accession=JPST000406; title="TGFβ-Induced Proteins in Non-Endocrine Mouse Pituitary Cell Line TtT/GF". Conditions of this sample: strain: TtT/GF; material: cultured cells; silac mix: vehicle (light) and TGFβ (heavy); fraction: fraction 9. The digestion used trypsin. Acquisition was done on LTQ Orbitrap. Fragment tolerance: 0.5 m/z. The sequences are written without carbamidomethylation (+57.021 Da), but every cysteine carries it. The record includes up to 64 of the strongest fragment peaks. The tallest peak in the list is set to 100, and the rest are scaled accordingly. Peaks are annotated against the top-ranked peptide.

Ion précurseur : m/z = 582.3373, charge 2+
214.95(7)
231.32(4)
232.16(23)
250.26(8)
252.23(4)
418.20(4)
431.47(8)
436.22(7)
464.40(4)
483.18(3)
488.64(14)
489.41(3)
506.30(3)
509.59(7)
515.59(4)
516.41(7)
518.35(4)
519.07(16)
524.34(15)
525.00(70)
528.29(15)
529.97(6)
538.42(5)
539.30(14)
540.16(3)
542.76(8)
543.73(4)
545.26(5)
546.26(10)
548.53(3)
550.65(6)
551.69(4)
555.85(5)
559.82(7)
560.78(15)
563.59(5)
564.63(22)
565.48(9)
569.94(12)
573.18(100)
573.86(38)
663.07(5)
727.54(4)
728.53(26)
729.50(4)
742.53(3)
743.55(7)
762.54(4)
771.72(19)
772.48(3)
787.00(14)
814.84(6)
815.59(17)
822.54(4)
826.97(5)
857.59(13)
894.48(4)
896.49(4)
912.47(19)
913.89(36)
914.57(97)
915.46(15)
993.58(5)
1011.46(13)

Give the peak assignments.
252.23 y2 +VK(+6); 464.40 y4 +LV; 565.48 y5 +T; 728.53 y6 +Y; 857.59 y7 +E; 914.57 y8 +G; 525.00 y9 2+ +K(+6); 250.26 b2 +DK(+6); 436.22 b4 +GE; 912.47 b8; 1011.46 b9 +V; 896.49 y8-H2O; 232.16 b2-H2O; 418.20 b4-H2O; 894.48 b8-H2O; 993.58 b9-H2O; 573.18 parent-H2O 2+; 729.50 y6 13C; 915.46 y8 13C

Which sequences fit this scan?
DK(+6)GEYTLVVK(+6)
P(correct): 99%
Other contenders: none

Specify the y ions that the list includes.
y2, y4, y5, y6, y7, y8 and y9.

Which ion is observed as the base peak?
The peak at m/z 573.18 comes from parent-H2O 2+, that is, the whole peptide after loss of water.

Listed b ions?
b2, b4, b8 and b9.